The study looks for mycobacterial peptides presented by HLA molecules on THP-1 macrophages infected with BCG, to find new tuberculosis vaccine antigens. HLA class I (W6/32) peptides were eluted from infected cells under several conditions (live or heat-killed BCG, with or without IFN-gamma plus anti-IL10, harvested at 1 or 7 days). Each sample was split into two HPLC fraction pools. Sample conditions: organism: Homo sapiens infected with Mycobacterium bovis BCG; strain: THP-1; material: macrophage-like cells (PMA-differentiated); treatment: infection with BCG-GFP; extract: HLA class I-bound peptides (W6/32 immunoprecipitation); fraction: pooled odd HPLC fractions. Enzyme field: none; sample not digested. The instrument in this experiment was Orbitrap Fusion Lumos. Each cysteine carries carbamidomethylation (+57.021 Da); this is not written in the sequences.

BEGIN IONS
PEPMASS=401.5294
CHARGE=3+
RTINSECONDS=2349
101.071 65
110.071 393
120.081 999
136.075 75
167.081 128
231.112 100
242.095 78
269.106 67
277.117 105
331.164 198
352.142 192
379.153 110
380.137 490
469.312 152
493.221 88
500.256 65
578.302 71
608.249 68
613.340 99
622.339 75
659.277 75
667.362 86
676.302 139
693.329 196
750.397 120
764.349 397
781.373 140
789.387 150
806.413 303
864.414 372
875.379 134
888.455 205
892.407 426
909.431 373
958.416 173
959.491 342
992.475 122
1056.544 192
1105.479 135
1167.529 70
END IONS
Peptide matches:
  QMHLDRQQF | 0.99
Modified residues: none; Molecular formula: C51H79N17O15S; Precursor error: +0.1 ppm; Matched intensity: 60%; Bonds covered: 5 of 8; Protein: Protein transport protein Sec24D (SEC24D, O94855); Residues: 665-673; Neutral mass: 1201.566 Da
Peak annotations:
m/z 578.302: y4
m/z 693.329: y5
m/z 806.413: y6
m/z 781.373: b6
m/z 909.431: b7
m/z 277.117: y2-NH3
m/z 676.302: y5-NH3
m/z 789.387: y6-NH3
m/z 242.095: b2-H2O
m/z 379.153: b3-H2O
m/z 380.137: b3-NH3
m/z 493.221: b4-NH3
m/z 608.249: b5-NH3
m/z 764.349: b6-NH3
m/z 892.407: b7-NH3
m/z 101.071: a1
m/z 269.106: MH internal
m/z 110.071: immonium H
m/z 120.081: immonium F